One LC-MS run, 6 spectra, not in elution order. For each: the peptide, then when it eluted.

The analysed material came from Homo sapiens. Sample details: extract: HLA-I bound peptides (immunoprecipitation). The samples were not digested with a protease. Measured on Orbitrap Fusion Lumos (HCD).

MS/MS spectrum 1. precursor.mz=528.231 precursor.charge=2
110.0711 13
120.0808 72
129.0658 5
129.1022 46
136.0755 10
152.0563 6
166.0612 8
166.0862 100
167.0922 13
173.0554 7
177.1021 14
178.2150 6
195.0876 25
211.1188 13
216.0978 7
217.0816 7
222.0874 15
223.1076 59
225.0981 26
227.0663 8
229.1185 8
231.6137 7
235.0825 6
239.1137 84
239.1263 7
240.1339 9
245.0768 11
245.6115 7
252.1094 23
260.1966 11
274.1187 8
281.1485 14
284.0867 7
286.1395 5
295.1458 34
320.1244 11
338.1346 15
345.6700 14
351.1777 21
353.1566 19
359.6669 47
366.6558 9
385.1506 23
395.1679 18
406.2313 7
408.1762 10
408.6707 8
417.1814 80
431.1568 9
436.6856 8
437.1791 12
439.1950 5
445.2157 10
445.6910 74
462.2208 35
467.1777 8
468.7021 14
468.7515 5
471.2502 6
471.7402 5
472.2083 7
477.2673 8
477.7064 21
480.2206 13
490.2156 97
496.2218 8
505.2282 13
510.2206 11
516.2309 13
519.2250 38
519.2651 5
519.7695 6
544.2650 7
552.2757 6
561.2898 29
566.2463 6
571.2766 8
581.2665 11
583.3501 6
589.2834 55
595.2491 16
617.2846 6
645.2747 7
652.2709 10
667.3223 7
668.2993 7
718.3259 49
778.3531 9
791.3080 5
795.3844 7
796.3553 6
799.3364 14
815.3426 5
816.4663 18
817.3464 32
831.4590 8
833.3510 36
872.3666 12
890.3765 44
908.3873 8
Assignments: 166.0862 -> y1 | 223.1076 -> y2 | 338.1346 -> y3 | 467.1777 -> y4 | 566.2463 -> y5 | 817.3464 -> y7 | 477.7064 -> y8²⁺ | 239.1137 -> b2 | 353.1566 -> b3 | 490.2156 -> b4 | 245.6115 -> b4²⁺ | 589.2834 -> b5 | 295.1458 -> b5²⁺ | 718.3259 -> b6 | 359.6669 -> b6²⁺ | 833.3510 -> b7 | 417.1814 -> b7²⁺ | 890.3765 -> b8 | 445.6910 -> b8²⁺ | 320.1244 -> y3-H2O | 799.3364 -> y7-H2O | 468.7021 -> y8-H2O²⁺ | 472.2083 -> b4-H2O | 571.2766 -> b5-H2O | 286.1395 -> b5-H2O²⁺ | 815.3426 -> b7-H2O | 408.1762 -> b7-H2O²⁺ | 408.6707 -> b7-NH3²⁺ | 872.3666 -> b8-H2O | 436.6856 -> b8-H2O²⁺ | 437.1791 -> b8-NH3²⁺ | 211.1188 -> a2 | 462.2208 -> a4 | 561.2898 -> a5 | 519.2250 -> precursor-H2O²⁺ | 173.0554 -> int(DG) | 217.0816 -> int(ED-CO) | 227.0663 -> int(ED-H2O) | 229.1185 -> int(VE) | 245.0768 -> int(ED) | 252.1094 -> int(HN) | 351.1777 -> int(NHV) | 480.2206 -> int(NHVE) | 110.0711 -> immonium H | 120.0808 -> immonium F
Likeliest peptide: THNHVEDGF - 99%
RT: 31.1 min

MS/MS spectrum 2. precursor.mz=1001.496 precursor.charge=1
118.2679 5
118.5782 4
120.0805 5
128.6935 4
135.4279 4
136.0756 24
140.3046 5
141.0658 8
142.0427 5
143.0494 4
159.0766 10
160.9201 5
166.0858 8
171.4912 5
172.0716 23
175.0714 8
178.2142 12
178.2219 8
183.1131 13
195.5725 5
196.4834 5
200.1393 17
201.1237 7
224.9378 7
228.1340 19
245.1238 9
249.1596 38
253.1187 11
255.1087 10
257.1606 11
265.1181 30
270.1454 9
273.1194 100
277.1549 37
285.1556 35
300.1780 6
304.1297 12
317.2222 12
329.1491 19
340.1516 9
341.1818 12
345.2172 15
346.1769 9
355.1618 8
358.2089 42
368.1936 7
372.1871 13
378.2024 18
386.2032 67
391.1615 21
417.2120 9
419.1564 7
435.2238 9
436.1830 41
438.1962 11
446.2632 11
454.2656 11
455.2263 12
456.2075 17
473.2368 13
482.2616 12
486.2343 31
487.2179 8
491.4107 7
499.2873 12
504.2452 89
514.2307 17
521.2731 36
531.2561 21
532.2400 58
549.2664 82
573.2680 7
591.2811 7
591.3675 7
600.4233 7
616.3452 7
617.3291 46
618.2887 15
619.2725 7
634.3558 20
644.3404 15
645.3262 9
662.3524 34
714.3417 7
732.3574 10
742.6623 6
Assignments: 166.0858 -> y1 | 253.1187 -> y2 | 340.1516 -> y3 | 277.1549 -> b2 | 378.2024 -> b3 | 435.2238 -> b4 | 549.2664 -> b5 | 662.3524 -> b6 | 417.2120 -> b4-H2O | 531.2561 -> b5-H2O | 532.2400 -> b5-NH3 | 644.3404 -> b6-H2O | 645.3262 -> b6-NH3 | 732.3574 -> b7-NH3 | 249.1596 -> a2 | 521.2731 -> a5 | 634.3558 -> a6 | 255.1087 -> int(TGN-H2O) | 273.1194 -> int(TGN) | 285.1556 -> int(GNI) | 372.1871 -> int(GNIS) | 386.2032 -> int(TGNI) | 436.1830 -> int(YTGN) | 120.0805 -> immonium F | 136.0756 -> immonium Y
Likeliest peptide: IYTGNISSF - 99%
RT: 67.4 min

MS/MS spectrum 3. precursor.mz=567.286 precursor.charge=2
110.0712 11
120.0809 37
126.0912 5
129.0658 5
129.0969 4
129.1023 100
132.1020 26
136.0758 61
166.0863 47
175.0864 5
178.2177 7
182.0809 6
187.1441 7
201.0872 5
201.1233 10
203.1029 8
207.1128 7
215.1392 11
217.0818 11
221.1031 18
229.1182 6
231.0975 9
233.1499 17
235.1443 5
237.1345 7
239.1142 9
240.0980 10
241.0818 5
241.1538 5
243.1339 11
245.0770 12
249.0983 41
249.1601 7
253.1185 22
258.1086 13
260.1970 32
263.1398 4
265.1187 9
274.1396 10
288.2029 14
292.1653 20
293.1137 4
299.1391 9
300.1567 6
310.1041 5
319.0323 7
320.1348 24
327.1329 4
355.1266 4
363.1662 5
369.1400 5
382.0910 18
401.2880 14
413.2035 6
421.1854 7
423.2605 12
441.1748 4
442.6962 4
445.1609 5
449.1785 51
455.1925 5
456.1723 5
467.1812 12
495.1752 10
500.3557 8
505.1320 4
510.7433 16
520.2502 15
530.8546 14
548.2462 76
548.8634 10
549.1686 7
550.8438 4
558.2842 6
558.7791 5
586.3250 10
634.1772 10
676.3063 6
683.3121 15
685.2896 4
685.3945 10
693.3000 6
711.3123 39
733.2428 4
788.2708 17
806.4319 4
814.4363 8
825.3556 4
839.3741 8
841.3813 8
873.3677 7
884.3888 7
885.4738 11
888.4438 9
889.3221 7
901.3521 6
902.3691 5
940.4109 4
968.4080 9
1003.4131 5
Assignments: 132.1020 -> y1 | 260.1970 -> y2 | 423.2605 -> y3 | 586.3250 -> y4 | 685.3945 -> y5 | 814.4363 -> y6 | 885.4738 -> y7 | 249.0983 -> b2 | 320.1348 -> b3 | 449.1785 -> b4 | 548.2462 -> b5 | 711.3123 -> b6 | 693.3000 -> b6-H2O | 221.1031 -> a2 | 421.1854 -> a4 | 520.2502 -> a5 | 683.3121 -> a6 | 558.2842 -> precursor-H2O²⁺ | 300.1567 -> int(AEV) | 110.0712 -> immonium H | 136.0758 -> immonium Y
Likeliest peptide: (pyro)-QHAEVYYKL - 99%
RT: 57.4 min

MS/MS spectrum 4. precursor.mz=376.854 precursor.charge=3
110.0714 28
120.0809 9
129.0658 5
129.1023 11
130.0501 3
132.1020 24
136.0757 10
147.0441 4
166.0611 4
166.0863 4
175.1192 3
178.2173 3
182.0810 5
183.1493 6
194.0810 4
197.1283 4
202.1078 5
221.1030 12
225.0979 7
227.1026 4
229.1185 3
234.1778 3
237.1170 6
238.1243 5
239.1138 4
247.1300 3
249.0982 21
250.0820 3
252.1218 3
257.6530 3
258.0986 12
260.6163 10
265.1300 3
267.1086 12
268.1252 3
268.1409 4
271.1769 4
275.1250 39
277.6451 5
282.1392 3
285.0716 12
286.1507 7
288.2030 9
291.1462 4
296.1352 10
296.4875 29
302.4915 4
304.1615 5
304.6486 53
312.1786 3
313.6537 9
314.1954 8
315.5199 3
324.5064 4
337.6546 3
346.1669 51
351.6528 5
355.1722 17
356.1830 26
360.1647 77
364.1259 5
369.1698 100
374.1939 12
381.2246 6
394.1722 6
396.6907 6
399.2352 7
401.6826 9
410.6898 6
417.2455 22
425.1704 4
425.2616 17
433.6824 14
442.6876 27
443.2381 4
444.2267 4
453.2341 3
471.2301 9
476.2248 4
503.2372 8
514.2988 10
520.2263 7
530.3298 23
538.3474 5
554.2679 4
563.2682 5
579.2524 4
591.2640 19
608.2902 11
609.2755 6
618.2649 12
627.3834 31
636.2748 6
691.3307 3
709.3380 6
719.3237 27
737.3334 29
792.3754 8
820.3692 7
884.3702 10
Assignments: 132.1020 -> y1 | 267.1086 -> b2 | 609.2755 -> b5 | 737.3334 -> b6 | 369.1698 -> b6²⁺ | 884.3702 -> b7 | 442.6876 -> b7²⁺ | 249.0982 -> b2-H2O | 364.1259 -> b3-H2O | 520.2263 -> b4-H2O | 260.6163 -> b4-H2O²⁺ | 591.2640 -> b5-H2O | 296.1352 -> b5-H2O²⁺ | 719.3237 -> b6-H2O | 360.1647 -> b6-H2O²⁺ | 820.3692 -> b7-CH4SO | 433.6824 -> b7-H2O²⁺ | 239.1138 -> a2 | 709.3380 -> a6 | 471.2301 -> int(DRAQ) | 110.0714 -> immonium H
Likeliest peptide: EHDRAQM(ox)LL - 99%
Likely co-fragmented peptide: HHVEPLERL (3+), giving 275.1250 -> b2 | 288.2030 -> y2 | 374.1939 -> b3 | 417.2455 -> y3 | 503.2372 -> b4 | 530.3298 -> y4 | 627.3834 -> y5
RT: 39.5 min

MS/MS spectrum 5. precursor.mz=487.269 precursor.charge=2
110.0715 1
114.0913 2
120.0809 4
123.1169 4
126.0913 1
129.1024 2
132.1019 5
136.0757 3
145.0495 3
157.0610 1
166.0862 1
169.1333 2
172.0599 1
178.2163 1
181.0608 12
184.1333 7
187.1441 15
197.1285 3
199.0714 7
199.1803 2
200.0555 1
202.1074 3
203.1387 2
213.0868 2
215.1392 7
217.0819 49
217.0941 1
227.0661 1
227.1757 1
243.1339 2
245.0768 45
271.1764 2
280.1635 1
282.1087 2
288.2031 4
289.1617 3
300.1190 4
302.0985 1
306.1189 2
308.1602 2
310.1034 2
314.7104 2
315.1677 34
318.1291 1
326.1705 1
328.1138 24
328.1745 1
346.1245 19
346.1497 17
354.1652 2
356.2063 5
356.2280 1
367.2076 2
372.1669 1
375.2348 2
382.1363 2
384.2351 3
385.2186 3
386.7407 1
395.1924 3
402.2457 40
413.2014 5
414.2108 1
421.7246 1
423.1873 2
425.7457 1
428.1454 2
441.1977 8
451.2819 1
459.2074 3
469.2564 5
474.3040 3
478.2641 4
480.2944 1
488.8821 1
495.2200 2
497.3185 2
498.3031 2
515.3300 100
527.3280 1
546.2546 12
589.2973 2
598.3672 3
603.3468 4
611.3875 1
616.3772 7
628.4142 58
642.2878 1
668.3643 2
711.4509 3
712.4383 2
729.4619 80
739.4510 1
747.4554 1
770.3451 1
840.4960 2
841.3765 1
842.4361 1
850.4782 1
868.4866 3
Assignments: 132.1019 -> y1 | 288.2031 -> y2 | 402.2457 -> y3 | 515.3300 -> y4 | 628.4142 -> y5 | 314.7104 -> y5²⁺ | 729.4619 -> y6 | 245.0768 -> b2 | 346.1245 -> b3 | 459.2074 -> b4 | 842.4361 -> b7 | 421.7246 -> b7²⁺ | 114.0913 -> y1-H2O | 271.1764 -> y2-NH3 | 384.2351 -> y3-H2O | 385.2186 -> y3-NH3 | 497.3185 -> y4-H2O | 498.3031 -> y4-NH3 | 611.3875 -> y5-NH3 | 711.4509 -> y6-H2O | 712.4383 -> y6-NH3 | 356.2280 -> y6-H2O²⁺ | 840.4960 -> y7-H2O | 227.0661 -> b2-H2O | 328.1138 -> b3-H2O | 441.1977 -> b4-H2O | 217.0819 -> a2 | 318.1291 -> a3 | 478.2641 -> precursor-H2O²⁺ | 187.1441 -> int(TL-CO) | 197.1285 -> int(TL-H2O) | 199.1803 -> int(LL-CO) | 215.1392 -> int(TL) | 227.1757 -> int(LL)
Likeliest peptide: DETLLNRL - 99%
RT: 67.1 min

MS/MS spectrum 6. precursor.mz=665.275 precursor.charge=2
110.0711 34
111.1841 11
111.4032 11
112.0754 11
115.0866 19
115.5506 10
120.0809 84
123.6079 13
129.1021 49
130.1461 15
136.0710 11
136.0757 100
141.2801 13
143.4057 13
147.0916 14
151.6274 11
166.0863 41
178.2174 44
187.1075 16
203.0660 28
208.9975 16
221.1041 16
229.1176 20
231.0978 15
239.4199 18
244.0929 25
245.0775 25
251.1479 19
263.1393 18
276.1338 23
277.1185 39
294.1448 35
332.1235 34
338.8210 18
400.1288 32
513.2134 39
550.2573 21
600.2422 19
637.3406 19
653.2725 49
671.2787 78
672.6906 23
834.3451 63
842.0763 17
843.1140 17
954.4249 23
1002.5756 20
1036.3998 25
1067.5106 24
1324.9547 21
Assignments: 166.0863 -> y1 | 294.1448 -> y2 | 400.1288 -> b3 | 513.2134 -> b4 | 600.2422 -> b5 | 671.2787 -> b6 | 834.3451 -> b7 | 1036.3998 -> b9 | 276.1338 -> y2-H2O | 277.1185 -> y2-NH3 | 221.1041 -> b2-CH4SO | 653.2725 -> b6-H2O | 203.0660 -> int(SD) | 229.1176 -> int(DL) | 244.0929 -> int(DQ) | 110.0711 -> immonium H | 120.0809 -> immonium F | 136.0757 -> immonium Y
Likeliest peptide: M(ox)HDLSAYSDQF - 99%
RT: 55.1 min